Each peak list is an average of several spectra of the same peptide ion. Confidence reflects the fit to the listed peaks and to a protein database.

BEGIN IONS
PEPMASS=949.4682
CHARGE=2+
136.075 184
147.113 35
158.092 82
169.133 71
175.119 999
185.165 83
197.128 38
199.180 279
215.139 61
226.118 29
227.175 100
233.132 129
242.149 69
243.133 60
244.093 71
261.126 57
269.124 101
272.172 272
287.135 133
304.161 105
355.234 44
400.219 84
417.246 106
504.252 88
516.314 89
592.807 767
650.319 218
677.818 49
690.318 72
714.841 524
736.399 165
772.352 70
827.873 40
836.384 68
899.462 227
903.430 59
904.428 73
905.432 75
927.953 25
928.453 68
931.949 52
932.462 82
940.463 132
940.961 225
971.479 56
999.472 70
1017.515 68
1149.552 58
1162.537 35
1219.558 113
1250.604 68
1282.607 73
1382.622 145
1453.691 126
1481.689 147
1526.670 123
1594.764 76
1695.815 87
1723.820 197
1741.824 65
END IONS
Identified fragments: 175.119: y1, 592.807: y9++, 714.841: y11++, 199.180: a2, 899.462: y7, 940.961: precursor-NH3++, 650.319: y10++, 1723.820: b14, 136.075: immonium Y, 736.399: y6, 1481.689: b12, 1382.622: b11, 287.135: y2-NH3, 940.463: precursor-H2O++, 1453.691: a12, 1526.670: y12-NH3, 1219.558: b10, 417.246: y3, 304.161: y2, 227.175: b2, 516.314: y4, 1695.815: a14, 400.219: y3-NH3, 158.092: y1-NH3, 1594.764: b13, 1282.607: y10-NH3, 244.093: int QD, 999.472: b8, 772.352: y12++, 242.149: int LQ, 836.384: y13++, 215.139: int IE-CO, 243.133: int IE, 971.479: a8, 355.234: b3, 827.873: y13-NH3++, 1162.537: b9
Likeliest peptide: LLQDEDREYGYVIER - 0.99
Monoisotopic mass: 1896.9218 Da
Explained intensity: 78%
Cleavages seen: 12 of 14
Stretches of unproven order: R7-E8

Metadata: Sample: Escherichia coli. How were the ions fragmented? By HCD.